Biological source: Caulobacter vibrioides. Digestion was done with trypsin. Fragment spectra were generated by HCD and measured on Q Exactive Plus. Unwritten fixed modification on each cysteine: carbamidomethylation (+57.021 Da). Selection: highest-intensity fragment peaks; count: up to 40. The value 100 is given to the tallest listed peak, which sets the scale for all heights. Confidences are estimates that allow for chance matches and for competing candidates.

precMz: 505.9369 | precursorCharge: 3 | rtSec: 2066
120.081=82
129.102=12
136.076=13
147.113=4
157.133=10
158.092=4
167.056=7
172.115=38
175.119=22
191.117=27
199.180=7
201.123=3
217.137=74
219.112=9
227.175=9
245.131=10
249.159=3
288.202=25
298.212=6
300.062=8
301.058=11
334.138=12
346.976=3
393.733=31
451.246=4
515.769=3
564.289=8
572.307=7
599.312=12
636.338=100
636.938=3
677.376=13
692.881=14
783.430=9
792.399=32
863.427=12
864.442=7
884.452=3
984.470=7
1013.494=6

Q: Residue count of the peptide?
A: Length: 14 residues.

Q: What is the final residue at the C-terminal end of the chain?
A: Arginine, symbol R.

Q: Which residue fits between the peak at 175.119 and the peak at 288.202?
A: Spacing 113.083 -> leucine or isoleucine (L/I), residue mass 113.084.

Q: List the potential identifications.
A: MIGALEDGGRVELR (near certain, 99%)

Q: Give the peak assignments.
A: 158.09 y1-NH3+ | 175.12 y1+ | 217.14 a2+ | 245.13 b2+ | 288.20 y2+ | 393.73 y7++ | 451.25 y8++ | 515.77 y9++ | 572.31 y10++ | 599.31 y11-NH3++ | 636.34 y12++ | 692.88 y13++ | 884.45 y8-NH3+ | 1013.49 y9-NH3+

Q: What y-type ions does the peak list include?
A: y1, y2, y7, y8, y9, y10, y12 and y13.